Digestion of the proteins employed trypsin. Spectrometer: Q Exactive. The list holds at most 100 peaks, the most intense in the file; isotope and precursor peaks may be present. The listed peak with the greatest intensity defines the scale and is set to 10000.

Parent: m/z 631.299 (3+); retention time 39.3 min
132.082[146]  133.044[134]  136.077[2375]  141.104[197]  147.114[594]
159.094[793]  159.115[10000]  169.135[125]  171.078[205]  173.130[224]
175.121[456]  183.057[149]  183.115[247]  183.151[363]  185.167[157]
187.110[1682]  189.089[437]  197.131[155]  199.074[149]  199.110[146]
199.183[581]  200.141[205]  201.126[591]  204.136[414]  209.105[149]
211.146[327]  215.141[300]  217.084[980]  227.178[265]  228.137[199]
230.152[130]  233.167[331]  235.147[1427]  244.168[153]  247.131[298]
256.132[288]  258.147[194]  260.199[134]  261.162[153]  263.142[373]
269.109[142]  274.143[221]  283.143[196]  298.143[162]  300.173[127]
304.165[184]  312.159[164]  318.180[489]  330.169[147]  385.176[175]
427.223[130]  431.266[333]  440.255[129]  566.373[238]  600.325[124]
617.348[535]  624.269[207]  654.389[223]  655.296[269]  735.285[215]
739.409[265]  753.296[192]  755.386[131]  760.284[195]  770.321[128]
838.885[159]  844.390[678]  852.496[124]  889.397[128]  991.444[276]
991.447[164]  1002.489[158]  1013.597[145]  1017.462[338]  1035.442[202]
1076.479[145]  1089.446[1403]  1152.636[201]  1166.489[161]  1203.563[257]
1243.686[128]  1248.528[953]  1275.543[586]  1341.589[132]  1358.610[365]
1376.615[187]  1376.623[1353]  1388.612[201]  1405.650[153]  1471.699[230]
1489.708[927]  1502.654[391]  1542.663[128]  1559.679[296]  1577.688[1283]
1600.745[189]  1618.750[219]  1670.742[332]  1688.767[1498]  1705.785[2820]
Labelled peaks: 147.114 = y1 +K, 204.136 = y2 +G, 318.180 = y3 +N, 431.266 = y4 +L, 617.348 = y5 +W, 770.321 = y6 +D(+37.96), 1035.442 = y8 +HQ, 1166.489 = y9 +M, 1376.615 = y11 +PI, 1489.708 = y12 +L, 1618.750 = y13 +E, 1705.785 = y14 +S, 187.110 = b2 +SV, 274.143 = b3 +S, 1275.543 = b11, 1688.767 = b14 +WLN, 600.325 = y5-NH3, 753.296 = y6-NH3, 1358.610 = y11-H2O, 1471.699 = y12-H2O, 1600.745 = y13-H2O, 844.390 = y14-H2O++, 256.132 = b3-H2O, 385.176 = b4-H2O, 1670.742 = b14-H2O, 159.115 = a2, 183.151 = internal LP-CO, 189.089 = internal SE-CO, 199.074 = internal SE-H2O, 200.141 = internal LN-CO, 211.146 = internal LP, 217.084 = internal SE, 228.137 = internal LN, 269.109 = internal MH, 300.173 = internal WL, 312.159 = internal SEL-H2O, 330.169 = internal SEL, 427.223 = internal SELP, 159.094 = imm(W)
Candidate: SVSELPIMHQDWLNGK + a potassium ion in place of a proton (+37.956 Da) (site open)
Confidence: 90%
Measured neutral mass: 1890.875 Da